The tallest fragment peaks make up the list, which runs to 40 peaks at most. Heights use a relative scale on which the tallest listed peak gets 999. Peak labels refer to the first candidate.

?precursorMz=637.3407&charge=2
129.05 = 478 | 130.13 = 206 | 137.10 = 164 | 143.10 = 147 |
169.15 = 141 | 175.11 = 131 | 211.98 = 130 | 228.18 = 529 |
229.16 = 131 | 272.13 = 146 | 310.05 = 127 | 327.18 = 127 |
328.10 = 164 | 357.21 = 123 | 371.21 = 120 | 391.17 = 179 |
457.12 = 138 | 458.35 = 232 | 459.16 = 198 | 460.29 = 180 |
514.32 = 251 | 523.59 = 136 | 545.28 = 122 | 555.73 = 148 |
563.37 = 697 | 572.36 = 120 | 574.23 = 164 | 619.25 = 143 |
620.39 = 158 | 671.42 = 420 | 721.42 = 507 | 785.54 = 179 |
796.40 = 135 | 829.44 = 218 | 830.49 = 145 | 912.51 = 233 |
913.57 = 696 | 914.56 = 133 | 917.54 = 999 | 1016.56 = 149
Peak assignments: {"y9+": 917.54, "y5+": 563.37, "y7+": 721.42, "y10++": 523.59, "b3+": 357.21, "y5-H2O+": 545.28}
First choice: LDQPVSAPPSPR(+10)
Estimated confidence: favoured
Observed mass: 1272.667 Da

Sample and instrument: Taxonomy: Homo sapiens. Conditions of this sample: strain: HEK293 Flp-In T-REx; material: whole cell lysate; medium: SILAC DMEM high glucose with 10% dialyzed FBS; time: 72 h after siRNA transfection; silac mix: TRABD siRNA versus non-targeting siRNA. Digestion protease: trypsin. Run on Orbitrap Ascend, fragmented with HCD. Fragment tolerance: 0.5 m/z.